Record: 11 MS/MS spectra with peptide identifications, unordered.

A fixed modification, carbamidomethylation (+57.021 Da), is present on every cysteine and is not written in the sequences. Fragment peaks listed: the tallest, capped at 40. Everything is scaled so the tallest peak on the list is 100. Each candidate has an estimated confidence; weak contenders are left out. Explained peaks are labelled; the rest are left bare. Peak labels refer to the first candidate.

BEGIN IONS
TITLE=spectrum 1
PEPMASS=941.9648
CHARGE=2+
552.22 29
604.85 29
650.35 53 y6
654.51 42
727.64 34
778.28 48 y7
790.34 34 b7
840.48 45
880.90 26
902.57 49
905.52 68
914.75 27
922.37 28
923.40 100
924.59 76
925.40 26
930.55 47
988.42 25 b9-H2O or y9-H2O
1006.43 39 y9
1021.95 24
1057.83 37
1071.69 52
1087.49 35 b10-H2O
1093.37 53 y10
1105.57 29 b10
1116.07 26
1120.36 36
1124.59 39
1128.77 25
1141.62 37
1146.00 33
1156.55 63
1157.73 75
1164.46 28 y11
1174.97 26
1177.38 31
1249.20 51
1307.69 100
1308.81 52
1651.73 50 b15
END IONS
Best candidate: (ac)-TSFVIEASEVQSM(ox)LAGR
How sure: 0.90
Also possible: -
Matched intensity: 23%; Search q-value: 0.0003; Protein's organism: Ceratopteris richardii; Order not fixed by the main ion series: T1-E6, E9-V10, S12-A15, G16-R17

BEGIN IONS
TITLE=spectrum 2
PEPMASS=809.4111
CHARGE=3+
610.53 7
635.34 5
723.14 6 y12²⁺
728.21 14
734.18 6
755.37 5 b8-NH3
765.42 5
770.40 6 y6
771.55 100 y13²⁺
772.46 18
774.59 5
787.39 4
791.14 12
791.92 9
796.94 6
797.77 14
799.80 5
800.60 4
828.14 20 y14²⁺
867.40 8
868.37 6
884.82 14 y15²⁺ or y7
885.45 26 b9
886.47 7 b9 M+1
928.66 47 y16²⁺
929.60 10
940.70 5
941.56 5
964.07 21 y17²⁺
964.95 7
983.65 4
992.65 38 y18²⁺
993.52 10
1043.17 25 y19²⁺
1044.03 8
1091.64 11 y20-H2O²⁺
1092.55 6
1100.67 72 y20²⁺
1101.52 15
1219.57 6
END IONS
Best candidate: LLDTGASNLPPGFQMNPIHFEK
How sure: 0.90
Also possible: -
Matched intensity: 66%; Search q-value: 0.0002; Protein's organism: Ceratopteris richardii; Order not fixed by the main ion series: S7-N8, P11-N16, P17-K22

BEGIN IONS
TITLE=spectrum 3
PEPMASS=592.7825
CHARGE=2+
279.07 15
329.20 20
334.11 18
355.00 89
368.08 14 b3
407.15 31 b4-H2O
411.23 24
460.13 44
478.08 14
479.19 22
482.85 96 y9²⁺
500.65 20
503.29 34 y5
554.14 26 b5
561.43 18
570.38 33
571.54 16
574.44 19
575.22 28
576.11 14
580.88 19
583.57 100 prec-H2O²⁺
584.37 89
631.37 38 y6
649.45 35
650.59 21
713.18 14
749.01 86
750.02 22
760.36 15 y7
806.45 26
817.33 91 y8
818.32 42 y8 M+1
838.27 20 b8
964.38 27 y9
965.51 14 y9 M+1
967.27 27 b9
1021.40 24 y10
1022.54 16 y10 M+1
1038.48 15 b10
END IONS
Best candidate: YGFGEQGVEAK
How sure: 0.99
Also possible: -
Matched intensity: 47%; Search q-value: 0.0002; Protein's organism: Ceratopteris richardii; Order not fixed by the main ion series: G7-V8

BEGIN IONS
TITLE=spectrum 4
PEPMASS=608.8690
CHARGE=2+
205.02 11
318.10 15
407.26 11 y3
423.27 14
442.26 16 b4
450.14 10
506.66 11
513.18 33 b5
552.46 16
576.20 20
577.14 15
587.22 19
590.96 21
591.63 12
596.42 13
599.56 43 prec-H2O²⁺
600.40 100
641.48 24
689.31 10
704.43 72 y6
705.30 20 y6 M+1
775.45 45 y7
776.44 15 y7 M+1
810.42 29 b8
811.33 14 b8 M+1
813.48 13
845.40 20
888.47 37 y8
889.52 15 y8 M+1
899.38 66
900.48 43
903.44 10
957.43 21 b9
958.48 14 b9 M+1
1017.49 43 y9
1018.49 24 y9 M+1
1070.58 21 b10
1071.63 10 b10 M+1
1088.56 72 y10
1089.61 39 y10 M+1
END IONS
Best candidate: KAELAPTVFLK
How sure: 0.99
Also possible: -
Matched intensity: 56%; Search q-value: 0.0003; Protein's organism: Ceratopteris richardii; Order not fixed by the main ion series: P6-V8

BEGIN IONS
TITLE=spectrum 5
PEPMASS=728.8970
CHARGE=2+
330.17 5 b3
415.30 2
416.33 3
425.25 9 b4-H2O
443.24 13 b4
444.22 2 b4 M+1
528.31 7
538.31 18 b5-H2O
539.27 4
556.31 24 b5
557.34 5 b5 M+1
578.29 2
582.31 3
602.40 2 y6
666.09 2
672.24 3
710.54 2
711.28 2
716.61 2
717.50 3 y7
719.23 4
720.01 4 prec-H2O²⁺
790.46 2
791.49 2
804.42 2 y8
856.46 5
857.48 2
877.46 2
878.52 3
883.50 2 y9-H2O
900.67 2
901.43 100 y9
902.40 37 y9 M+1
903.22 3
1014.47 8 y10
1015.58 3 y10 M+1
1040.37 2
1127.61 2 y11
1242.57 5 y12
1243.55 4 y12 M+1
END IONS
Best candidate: TLDLIPSDGLLDGK
How sure: 0.99
Also possible: -
Matched intensity: 80%; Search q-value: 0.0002; Protein's organism: Ceratopteris richardii; Order not fixed by the main ion series: T1-L2, G9-K14

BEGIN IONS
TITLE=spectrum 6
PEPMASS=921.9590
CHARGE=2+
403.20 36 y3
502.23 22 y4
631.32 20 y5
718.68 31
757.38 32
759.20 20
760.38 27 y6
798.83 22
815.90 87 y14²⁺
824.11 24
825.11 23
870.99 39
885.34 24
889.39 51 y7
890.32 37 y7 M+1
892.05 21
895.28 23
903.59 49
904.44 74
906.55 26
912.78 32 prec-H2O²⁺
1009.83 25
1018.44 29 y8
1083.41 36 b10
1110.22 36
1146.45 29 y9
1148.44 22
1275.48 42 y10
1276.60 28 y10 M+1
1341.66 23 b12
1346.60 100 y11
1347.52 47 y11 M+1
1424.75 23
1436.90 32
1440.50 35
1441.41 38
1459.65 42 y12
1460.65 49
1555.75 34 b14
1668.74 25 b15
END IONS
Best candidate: NVGLIAEQEEEEVDIR
How sure: 0.99
Also possible: -
Matched intensity: 53%; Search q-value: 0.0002; Protein's organism: Ceratopteris richardii; Order not fixed by the main ion series: N1-V2, G3-L4

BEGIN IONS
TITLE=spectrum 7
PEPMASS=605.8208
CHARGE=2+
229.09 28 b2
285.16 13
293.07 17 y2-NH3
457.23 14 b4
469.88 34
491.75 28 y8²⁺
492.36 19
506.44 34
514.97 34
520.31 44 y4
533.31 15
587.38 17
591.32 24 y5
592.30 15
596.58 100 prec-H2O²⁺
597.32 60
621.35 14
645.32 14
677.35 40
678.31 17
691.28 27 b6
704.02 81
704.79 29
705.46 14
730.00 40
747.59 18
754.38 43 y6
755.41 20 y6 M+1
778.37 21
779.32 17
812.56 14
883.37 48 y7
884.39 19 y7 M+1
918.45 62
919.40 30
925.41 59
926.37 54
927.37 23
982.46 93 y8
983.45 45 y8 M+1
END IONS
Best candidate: VEVEYAPLYK
How sure: 0.99
Also possible: -
Matched intensity: 41%; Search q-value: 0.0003; Order not fixed by the main ion series: V1-E2, P7-K10

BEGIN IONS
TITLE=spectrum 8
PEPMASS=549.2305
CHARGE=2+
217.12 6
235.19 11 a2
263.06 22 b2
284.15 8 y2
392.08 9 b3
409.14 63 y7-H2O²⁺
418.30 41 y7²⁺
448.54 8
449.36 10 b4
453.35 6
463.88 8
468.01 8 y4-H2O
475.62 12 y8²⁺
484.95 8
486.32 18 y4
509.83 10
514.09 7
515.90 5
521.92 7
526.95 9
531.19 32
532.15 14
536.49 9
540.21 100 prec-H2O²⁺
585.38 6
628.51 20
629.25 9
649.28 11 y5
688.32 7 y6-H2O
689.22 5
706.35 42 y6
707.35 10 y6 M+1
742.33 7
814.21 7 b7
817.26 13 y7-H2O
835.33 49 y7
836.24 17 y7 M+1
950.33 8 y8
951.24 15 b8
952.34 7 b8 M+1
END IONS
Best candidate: FDEGYSDHK
How sure: 0.99
Also possible: -
Matched intensity: 73%; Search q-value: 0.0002; Order not fixed by the main ion series: S6-D7

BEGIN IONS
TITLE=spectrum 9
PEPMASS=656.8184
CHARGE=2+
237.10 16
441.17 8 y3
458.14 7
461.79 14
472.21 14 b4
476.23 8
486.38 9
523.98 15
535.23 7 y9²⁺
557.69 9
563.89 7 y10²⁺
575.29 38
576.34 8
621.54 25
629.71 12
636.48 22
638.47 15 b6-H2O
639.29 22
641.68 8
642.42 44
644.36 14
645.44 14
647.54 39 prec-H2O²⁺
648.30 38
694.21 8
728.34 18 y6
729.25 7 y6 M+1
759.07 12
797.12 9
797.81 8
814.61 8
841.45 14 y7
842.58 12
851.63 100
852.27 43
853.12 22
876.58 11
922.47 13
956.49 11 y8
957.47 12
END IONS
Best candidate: WGIDLASEHER
How sure: 0.99
Also possible: -
Matched intensity: 20%; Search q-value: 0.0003; Protein's organism: Ceratopteris richardii; Order not fixed by the main ion series: A6-E8, H9-R11

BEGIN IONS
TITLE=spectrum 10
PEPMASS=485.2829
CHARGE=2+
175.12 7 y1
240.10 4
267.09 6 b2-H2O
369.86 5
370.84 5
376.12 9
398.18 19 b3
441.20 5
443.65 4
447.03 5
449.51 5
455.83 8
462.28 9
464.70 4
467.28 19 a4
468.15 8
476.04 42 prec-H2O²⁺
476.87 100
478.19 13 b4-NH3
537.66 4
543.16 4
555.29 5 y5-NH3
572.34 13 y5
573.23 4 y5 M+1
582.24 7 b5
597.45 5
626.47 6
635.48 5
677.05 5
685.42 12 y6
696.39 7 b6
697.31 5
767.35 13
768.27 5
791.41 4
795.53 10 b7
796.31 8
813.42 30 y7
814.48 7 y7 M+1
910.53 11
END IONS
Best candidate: RQLPSNVR
How sure: 0.99
Also possible: -
Matched intensity: 45%; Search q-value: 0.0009; Protein's organism: Ceratopteris richardii; Order not fixed by the main ion series: P4-S5

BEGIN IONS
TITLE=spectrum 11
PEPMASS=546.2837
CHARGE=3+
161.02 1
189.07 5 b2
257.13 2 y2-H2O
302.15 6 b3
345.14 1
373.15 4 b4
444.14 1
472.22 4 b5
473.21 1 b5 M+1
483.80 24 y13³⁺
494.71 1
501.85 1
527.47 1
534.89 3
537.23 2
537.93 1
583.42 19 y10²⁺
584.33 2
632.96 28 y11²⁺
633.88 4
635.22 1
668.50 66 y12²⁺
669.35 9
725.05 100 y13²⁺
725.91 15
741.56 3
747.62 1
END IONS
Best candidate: GMLAVYNALDEQGKK
How sure: 0.90
Also possible: -
Matched intensity: 84%; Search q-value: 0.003; Order not fixed by the main ion series: G1-M2, Y6-K15

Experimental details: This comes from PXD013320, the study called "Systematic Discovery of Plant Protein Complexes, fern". The sample analysed here came from Ceratopteris richardii. The sample: run type: fraction series; material: frond extract; extract: native extract, size exclusion chromatography. The proteins had been digested by trypsin. Mass spectrometer: Orbitrap Fusion. Fragments were measured at unit resolution, so match them within 0.5 m/z.